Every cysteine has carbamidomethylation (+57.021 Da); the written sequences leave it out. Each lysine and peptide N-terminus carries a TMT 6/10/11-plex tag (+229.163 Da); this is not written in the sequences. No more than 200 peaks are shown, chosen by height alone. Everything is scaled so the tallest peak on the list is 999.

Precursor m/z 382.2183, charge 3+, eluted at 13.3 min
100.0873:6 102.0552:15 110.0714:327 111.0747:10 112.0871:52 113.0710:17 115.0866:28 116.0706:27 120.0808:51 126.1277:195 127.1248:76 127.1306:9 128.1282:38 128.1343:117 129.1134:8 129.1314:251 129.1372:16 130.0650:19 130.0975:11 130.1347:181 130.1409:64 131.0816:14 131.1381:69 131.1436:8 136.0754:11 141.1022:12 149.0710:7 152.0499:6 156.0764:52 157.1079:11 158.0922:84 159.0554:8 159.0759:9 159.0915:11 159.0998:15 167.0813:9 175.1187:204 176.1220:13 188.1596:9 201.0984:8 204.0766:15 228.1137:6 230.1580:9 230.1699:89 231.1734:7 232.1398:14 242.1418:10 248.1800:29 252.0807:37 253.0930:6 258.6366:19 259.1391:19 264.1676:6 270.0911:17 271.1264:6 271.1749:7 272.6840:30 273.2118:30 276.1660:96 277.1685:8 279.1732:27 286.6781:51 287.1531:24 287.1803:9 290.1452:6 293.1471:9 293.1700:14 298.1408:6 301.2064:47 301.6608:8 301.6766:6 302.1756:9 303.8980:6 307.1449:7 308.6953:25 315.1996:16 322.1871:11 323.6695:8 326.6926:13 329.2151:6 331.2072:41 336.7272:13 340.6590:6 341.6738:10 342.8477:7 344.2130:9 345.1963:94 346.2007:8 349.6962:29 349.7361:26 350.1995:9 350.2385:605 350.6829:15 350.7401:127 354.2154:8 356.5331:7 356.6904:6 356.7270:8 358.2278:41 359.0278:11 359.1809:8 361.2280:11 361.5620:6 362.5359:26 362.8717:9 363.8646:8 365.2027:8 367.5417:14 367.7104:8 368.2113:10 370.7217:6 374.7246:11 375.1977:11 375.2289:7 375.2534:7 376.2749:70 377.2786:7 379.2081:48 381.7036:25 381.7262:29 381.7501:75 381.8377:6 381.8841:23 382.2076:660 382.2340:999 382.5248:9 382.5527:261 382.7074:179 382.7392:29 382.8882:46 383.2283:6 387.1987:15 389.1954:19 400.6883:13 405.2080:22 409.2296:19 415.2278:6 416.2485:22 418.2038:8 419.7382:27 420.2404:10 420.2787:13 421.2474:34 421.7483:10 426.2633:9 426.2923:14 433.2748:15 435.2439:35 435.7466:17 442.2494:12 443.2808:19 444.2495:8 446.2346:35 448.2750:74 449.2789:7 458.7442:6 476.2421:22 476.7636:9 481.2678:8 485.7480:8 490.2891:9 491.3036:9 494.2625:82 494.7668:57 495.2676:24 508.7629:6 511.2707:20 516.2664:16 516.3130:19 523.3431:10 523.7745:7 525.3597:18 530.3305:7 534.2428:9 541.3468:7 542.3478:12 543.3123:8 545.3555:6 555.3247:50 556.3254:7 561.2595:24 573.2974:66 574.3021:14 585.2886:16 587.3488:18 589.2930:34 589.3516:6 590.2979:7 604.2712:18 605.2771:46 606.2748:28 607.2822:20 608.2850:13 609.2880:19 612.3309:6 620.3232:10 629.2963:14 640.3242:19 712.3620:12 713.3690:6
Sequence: WRPAETR, probability 0.99
Precursor error: -1.8 ppm | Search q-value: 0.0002 | Precursor neutral mass: 1143.633 Da | Stretches of unproven order: none
Peaks accounted for: 102.0552 -> immonium E | 112.0871 -> immonium R-NH3 | 126.1277 -> reporter | 127.1248 -> reporter | 127.1306 -> reporter | 128.1282 -> reporter | 128.1343 -> reporter | 129.1134 -> immonium R | 129.1314 -> reporter | 129.1372 -> reporter | 130.1347 -> reporter | 130.1409 -> reporter | 131.1381 -> reporter | 131.1436 -> reporter | 157.1079 -> y1-H2O | 158.0922 -> y1-NH3 | 159.0915 -> immonium W | 175.1187 -> y1 | 176.1220 -> y1 13C | 230.1699 -> tag ion | 231.1734 -> tag ion 13C | 276.1660 -> y2 | 277.1685 -> y2 13C | 286.6781 -> b2++ | 287.1531 -> y5++ | 287.1803 -> b2++ 13C | 298.1408 -> internal PAE | 326.6926 -> b3-NH3++ | 356.6904 -> y6-NH3++ | 365.2027 -> y6++ | 370.7217 -> b4++ | 387.1987 -> y3-H2O | 405.2080 -> y3 | 416.2485 -> b1 | 435.2439 -> b5++ | 435.7466 -> b5++ 13C | 476.2421 -> y4 | 476.7636 -> b6-H2O++ | 555.3247 -> b2-NH3 | 556.3254 -> b2-NH3 13C | 573.2974 -> y5 | 574.3021 -> y5 13C

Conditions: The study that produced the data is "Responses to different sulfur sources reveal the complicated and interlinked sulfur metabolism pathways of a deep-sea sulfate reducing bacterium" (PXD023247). Taxon: Oceanidesulfovibrio marinus. Cells lysed by sonication in 8 M urea; reduced, alkylated, trypsin digested; TMT labelled, pooled; high-pH reverse-phase fractionation; nanoLC-MS/MS on Q Exactive Plus, NSI positive mode, data-dependent acquisition. Sample details: run type: fraction series; strain: CS1; material: cells. Digested with trypsin. The spectra come from Q Exactive Plus, and fragmentation was by HCD.